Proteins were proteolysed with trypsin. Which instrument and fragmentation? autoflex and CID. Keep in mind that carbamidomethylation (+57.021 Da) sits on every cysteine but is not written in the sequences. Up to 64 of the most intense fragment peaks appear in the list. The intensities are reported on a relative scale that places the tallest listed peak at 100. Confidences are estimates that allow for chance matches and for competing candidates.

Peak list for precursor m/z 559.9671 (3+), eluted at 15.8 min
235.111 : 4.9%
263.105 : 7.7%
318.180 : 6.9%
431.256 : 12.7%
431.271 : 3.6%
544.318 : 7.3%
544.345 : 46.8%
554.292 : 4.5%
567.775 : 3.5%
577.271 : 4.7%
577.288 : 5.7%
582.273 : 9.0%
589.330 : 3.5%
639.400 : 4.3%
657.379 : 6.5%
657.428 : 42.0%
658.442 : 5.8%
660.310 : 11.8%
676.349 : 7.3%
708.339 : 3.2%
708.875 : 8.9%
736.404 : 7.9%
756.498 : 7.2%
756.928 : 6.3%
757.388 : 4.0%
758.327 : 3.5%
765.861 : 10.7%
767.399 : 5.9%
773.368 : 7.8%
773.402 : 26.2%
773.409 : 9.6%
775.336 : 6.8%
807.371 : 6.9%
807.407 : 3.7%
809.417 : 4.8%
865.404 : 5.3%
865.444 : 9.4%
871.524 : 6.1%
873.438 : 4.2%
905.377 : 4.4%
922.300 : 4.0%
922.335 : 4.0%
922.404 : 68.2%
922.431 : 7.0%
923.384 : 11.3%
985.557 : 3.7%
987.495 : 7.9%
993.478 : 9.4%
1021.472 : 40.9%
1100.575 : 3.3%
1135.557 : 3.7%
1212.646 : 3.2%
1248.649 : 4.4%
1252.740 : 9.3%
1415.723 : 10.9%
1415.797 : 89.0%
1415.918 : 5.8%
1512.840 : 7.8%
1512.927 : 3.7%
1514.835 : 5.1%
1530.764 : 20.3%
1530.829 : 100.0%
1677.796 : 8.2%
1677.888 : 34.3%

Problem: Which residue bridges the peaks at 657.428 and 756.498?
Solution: A difference of 99.070 is observed; it matches valine (V), residue mass 99.068.

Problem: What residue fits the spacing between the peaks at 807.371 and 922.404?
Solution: Between the peaks lies a gap of 115.033, matching aspartate (D), for which the residue mass is 115.027.

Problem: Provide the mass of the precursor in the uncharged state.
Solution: By the relation M = (m/z − 1.00728) × 3, M is 1676.879 Da.

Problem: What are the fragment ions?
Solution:
318.18  y3
431.26  y4
544.35  y5
657.43  y6
756.50  y7
871.52  y8
1252.74  y11
1415.80  y12
1530.83  y13
263.11  b2
582.27  b4
807.37  b6
922.40  b7
1021.47  b8
567.78  b9^2
905.38  b7-NH3
757.39  b13-H2O^2
235.11  a2
993.48  a8
554.29  prec-NH3^3
1677.89  prec

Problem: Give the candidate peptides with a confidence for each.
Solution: FDYRPQDVILLNGK (confidence 99%)